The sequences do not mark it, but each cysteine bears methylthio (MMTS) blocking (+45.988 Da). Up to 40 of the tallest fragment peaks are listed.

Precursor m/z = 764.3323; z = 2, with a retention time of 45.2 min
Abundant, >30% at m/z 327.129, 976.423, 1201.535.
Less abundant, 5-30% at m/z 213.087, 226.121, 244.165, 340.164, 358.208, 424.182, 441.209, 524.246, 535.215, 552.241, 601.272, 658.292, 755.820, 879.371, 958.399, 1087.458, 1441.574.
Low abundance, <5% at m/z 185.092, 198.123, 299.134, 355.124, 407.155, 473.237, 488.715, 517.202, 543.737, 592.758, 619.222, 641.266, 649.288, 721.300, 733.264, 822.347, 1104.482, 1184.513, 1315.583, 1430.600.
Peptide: PDNPQPGTCVDNPK (99%)
PTMs: only the fixed ones; Chemical formula: C62H98N18O23S2; Precursor error: +0.4 ppm; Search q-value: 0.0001; Neutral mass: 1526.650 Da; Residues whose order the peaks leave open: C9-V10, P13-K14
Labelled peaks: a2 (185.092), b2 (213.087), y2 (244.165), a3 (299.134), b3 (327.129), int NPQ (340.164), y3 (358.208), b4-17 (407.155), b4 (424.182), y4 (473.237), y9(2+) (488.715), a5 (524.246), b5-17 (535.215), y10-18(2+) (543.737), b5 (552.241), y11-17(2+) (592.758), y11(2+) (601.272), int PGTCVD (619.222), b6 (649.288), y12(2+) (658.292), y6 (721.300), precursor-17(2+) (755.820), y7 (822.347), y8 (879.371), y9 (976.423), y10-17 (1087.458), y10 (1104.482), y11-17 (1184.513), y11 (1201.535), y12 (1315.583), y13 (1430.600)

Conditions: The digesting enzyme was trypsin. Instrument used: LTQ Orbitrap Elite.